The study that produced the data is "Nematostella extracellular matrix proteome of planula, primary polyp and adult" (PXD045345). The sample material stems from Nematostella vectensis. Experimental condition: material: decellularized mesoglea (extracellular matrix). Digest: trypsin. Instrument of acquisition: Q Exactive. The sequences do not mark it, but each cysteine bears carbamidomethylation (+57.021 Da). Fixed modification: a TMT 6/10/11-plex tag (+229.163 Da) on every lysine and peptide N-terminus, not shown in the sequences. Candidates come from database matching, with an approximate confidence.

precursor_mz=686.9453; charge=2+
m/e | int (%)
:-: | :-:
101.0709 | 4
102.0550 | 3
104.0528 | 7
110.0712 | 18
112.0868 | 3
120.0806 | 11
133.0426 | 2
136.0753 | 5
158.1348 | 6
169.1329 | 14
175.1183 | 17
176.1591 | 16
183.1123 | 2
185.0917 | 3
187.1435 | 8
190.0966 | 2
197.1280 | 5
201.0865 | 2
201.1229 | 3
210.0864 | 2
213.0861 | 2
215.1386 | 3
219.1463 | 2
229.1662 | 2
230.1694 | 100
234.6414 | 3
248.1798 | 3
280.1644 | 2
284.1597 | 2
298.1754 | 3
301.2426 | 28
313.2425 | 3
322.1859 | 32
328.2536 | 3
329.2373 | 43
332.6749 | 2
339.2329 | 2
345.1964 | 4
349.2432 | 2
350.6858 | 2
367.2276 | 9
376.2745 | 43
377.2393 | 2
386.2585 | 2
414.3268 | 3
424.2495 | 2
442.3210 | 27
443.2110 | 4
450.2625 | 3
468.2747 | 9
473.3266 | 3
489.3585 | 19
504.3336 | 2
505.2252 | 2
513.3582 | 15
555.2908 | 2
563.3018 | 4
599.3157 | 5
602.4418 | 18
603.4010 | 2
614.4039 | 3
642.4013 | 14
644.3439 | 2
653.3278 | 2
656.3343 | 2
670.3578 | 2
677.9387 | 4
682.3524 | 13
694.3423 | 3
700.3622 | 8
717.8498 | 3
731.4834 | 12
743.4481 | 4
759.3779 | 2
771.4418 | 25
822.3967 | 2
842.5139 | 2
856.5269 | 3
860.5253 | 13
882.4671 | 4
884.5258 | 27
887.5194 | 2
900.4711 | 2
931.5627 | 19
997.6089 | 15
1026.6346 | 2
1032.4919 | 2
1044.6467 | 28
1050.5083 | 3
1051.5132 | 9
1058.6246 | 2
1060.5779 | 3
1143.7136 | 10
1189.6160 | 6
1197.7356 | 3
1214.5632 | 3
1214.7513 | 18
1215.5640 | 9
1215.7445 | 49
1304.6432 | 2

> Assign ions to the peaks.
{"376.2745": "y(1) +K", "489.3585": "y(2) +I", "602.4418": "y(3) +L", "731.4834": "y(4) +E", "860.5253": "y(5) +E", "931.5627": "y(6) +A", "1044.6467": "y(7) +L", "329.2373": "b(1) +V", "442.3210": "b(2) +L", "513.3582": "b(3) +A", "642.4013": "b(4) +E", "771.4418": "b(5) +E", "884.5258": "b(6) +L", "997.6089": "b(7) +I", "842.5139": "y(5)-H2O", "1026.6346": "y(7)-H2O", "301.2426": "a(1)", "414.3268": "a(2)", "614.4039": "a(4)", "743.4481": "a(5)", "856.5269": "a(6)", "677.9387": "p-H2O^2", "201.0865": "internal AE", "443.2110": "internal LAEE", "102.0550": "immonium E", "230.1694": "intact tag"}

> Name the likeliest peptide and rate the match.
VLAEELIK - 99%

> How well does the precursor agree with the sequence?
Referenced to the computed m/z of 686.9444, the error is +1.3 ppm.

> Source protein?
AAA+ ATPase domain-containing protein (NEMVEDRAFT_v1g175455, A7SXY8), residues 593 to 600.

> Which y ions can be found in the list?
y1, y2, y3, y4, y5, y6 and y7.